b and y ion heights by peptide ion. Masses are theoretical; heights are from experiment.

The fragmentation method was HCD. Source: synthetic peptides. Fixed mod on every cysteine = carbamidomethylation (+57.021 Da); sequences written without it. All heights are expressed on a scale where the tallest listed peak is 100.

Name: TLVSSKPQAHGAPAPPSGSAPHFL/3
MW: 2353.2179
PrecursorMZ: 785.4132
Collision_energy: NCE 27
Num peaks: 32
215.139 69 b2
279.170 6 y2
314.207 16 b3
401.239 6 b4
416.229 5 y3
456.732 4 y9^2
505.259 100 y10^2
513.282 28 y4
525.291 9 b10^2
553.801 21 b11^2
589.320 75 b12^2
616.366 4 b6
637.846 5 b13^2
673.365 42 b14^2
728.373 5 y7
815.405 6 y8
869.937 24 y18^2
912.457 35 y9
921.479 21 b20^2
933.984 8 y19^2
977.500 14 y20^2
1009.510 79 y10
1021.016 39 y21^2
1038.535 6 b22^2
1049.574 5 b10
1070.550 47 y22^2
1080.547 8 y11
1177.600 71 y12
1248.637 4 y13
1305.659 9 y14
1345.722 22 b14
1442.718 4 y15

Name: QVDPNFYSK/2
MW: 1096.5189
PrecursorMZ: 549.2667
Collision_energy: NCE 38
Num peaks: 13
147.113 53 y1
228.134 8 b2
234.145 93 y2
343.161 4 b3
378.190 26 y6^2
397.208 69 y3
544.277 45 y4
554.257 4 b5
658.320 45 y5
755.372 100 y6
870.399 21 y7
951.421 2 b8
969.468 2 y8

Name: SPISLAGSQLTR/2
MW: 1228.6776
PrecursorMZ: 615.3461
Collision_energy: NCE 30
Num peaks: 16
175.119 40 y1
185.092 53 b2
276.167 7 y2
298.176 33 b3
385.208 31 b4
498.292 12 b5
523.304 5 y10^2
569.329 14 b6
571.830 15 y11^2
604.341 16 y5
661.363 80 y6
732.400 100 y7
841.441 10 b9
845.484 47 y8
932.516 90 y9
1045.600 21 y10

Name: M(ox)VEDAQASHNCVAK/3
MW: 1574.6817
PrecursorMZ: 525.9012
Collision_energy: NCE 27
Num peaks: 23
147.113 5 y1
159.113 11 y3^2
218.150 4 y2
247.111 11 b2
317.218 1 y3
364.679 3 y6^2
376.154 6 b3
408.195 5 y7^2
443.714 9 y8^2
477.249 2 y4
491.181 2 b4
507.743 7 y9^2
543.261 17 y10^2
562.218 2 b5
591.292 6 y5
600.775 32 y11^2
630.243 2 b11^2
665.296 100 y12^2
690.276 1 b6
714.830 18 y13^2
728.351 7 y6
815.383 7 y7
886.420 6 y8

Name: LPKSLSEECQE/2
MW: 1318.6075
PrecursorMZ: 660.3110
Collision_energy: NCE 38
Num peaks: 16
148.060 100 y1
211.144 51 b2
276.119 45 y2
339.239 48 b3
378.219 7 b7^2
426.271 74 b4
436.150 38 y3
442.740 16 b8^2
539.355 45 b5
626.387 28 b6
755.430 63 b7
884.472 78 b8
1044.503 19 b9
1109.478 5 y9
1172.562 5 b10
1206.531 9 y10

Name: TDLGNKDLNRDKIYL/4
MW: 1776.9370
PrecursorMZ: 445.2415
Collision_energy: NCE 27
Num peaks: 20
132.102 46 y1
217.082 25 b2
295.165 28 y2
330.166 2 b3
404.240 1 y6^2
408.249 1 y3
426.579 3 y10^3
464.593 5 y11^3
483.600 40 y12^3
495.267 1 b13^3
517.803 14 y8^2
521.295 96 y13^3
559.637 100 y14^3
575.317 42 y9^2
639.364 8 y10^2
685.855 2 b12^2
696.386 5 y11^2
724.896 31 y12^2
742.397 4 b13^2
1034.599 1 y8

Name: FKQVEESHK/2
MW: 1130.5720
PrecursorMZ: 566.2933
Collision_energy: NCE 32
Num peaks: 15
147.113 23 y1
276.171 68 b2
284.172 18 y2
371.204 24 y3
404.229 37 b3
492.759 46 y8^2
500.246 17 y4
503.298 5 b4
629.289 33 y5
632.340 7 b5
728.357 62 y6
761.383 5 b6
856.416 100 y7
984.511 4 y8
985.474 12 b8

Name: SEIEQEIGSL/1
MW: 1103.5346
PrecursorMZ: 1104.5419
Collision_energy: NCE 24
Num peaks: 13
217.082 1 b2
330.166 3 b3
389.239 2 y4
459.209 9 b4
518.282 8 y5
587.267 17 b5
646.341 13 y6
716.310 100 b6
775.383 10 y7
829.394 89 b7
886.415 33 b8
888.467 5 y8
973.447 46 b9

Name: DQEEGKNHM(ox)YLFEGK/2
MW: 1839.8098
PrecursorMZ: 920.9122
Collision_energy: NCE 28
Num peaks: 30
147.113 10 y1
204.134 73 y2
244.093 60 b2
333.177 68 y3
373.135 44 b3
480.245 100 y4
502.178 27 b4
543.219 15 b9^2
559.199 9 b5
593.329 44 y5
624.751 16 b10^2
670.327 39 y11^2
681.293 19 b11^2
687.294 13 b6
734.848 37 y12^2
754.827 19 b12^2
756.393 34 y6
799.369 32 y13^2
801.337 22 b7
819.349 71 b13^2
847.859 25 b14^2
863.399 80 y14^2
938.396 22 b8
1040.487 24 y8
1085.432 14 b9
1154.530 28 y9
1248.495 11 b10
1339.646 17 y11
1361.579 17 b11
1508.647 6 b12

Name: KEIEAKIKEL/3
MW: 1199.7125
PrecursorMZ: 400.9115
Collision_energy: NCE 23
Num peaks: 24
132.102 18 y1
250.639 1 b4^2
251.665 3 y4^2
258.145 4 b2
261.145 2 y2
315.713 7 y5^2
350.205 1 b6^2
351.231 100 y6^2
371.229 8 b3
389.239 30 y3
406.747 5 b7^2
415.753 3 y7^2
470.795 7 b8^2
472.295 15 y8^2
500.271 16 b4
502.324 20 y4
535.316 11 b9^2
536.816 28 y9^2
571.309 5 b5
630.419 3 y5
699.404 3 b6
701.456 3 y6
812.488 3 b7
830.498 5 y7

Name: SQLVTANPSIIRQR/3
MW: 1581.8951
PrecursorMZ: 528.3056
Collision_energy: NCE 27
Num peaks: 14
175.119 1 y1
216.098 36 b2
303.178 1 y2
329.182 13 b3
428.250 2 b4
435.269 2 y7^2
492.291 3 y8^2
527.809 12 y9^2
529.298 1 b5
578.333 57 y10^2
600.335 1 b6
627.867 68 y11^2
684.410 100 y12^2
869.532 1 y7

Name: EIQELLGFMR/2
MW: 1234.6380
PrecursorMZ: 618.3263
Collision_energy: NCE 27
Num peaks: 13
175.119 7 y1
243.134 9 b2
306.159 10 y2
371.193 14 b3
453.228 11 y3
497.263 12 y8^2
500.235 13 b4
510.249 100 y4
613.319 9 b5
623.333 77 y5
736.417 44 y6
865.460 55 y7
993.519 55 y8